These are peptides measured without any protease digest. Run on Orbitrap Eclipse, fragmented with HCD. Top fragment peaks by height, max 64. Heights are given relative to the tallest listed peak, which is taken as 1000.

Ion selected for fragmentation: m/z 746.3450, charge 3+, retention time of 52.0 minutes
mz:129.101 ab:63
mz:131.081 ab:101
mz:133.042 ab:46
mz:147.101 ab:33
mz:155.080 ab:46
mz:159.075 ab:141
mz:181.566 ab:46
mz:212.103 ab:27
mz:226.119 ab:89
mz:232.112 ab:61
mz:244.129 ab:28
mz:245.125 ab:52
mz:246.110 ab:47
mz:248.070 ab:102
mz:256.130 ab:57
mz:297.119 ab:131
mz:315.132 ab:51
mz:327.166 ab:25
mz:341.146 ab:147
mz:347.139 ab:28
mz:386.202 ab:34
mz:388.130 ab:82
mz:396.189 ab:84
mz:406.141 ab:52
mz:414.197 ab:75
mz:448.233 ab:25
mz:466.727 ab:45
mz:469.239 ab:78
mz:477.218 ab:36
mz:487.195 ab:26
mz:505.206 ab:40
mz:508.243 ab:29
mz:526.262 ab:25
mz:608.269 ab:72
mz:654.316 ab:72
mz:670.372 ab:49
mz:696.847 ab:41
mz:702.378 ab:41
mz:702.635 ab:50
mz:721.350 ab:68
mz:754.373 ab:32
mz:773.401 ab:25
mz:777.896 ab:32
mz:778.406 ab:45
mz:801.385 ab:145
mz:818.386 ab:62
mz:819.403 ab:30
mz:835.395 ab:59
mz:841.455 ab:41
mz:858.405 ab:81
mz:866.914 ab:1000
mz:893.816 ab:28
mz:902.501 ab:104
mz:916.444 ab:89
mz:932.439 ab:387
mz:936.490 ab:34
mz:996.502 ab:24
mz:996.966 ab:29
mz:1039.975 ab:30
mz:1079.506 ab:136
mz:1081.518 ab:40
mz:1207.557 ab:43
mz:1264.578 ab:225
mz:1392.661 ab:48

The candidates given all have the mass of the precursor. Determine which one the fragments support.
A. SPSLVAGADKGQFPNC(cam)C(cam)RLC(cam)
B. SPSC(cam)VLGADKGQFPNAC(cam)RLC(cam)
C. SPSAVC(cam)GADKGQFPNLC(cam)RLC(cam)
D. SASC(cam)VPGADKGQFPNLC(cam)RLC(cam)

D - SASC(cam)VPGADKGQFPNLC(cam)RLC(cam).

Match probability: 0.99
Annotation: y3+ = 448.233; y4+ = 608.269; y5+ = 721.350; y6+ = 835.395; y7+ = 932.439; y7++ = 466.727; y8+ = 1079.506; y9+ = 1207.557; y10+ = 1264.578; y11+ = 1392.661; y11++ = 696.847; y12++ = 754.373; y14++ = 818.386; y15++ = 866.914; y16++ = 916.444; y18++ = 1039.975; b2+ = 159.075; b3+ = 246.110; b4+ = 406.141; b5+ = 505.206; y15-NH3++ = 858.405; b4-H2O+ = 388.130; b5-H2O+ = 487.195; a2+ = 131.081; int PG = 155.080; int PN = 212.103; int PGA = 226.119; int DK = 244.129; int SC(cam) = 248.070; int PGAD = 341.146; int SC(cam)V = 347.139; int PGADK = 469.239; int PGADKG = 526.262; C(cam) immonium = 133.042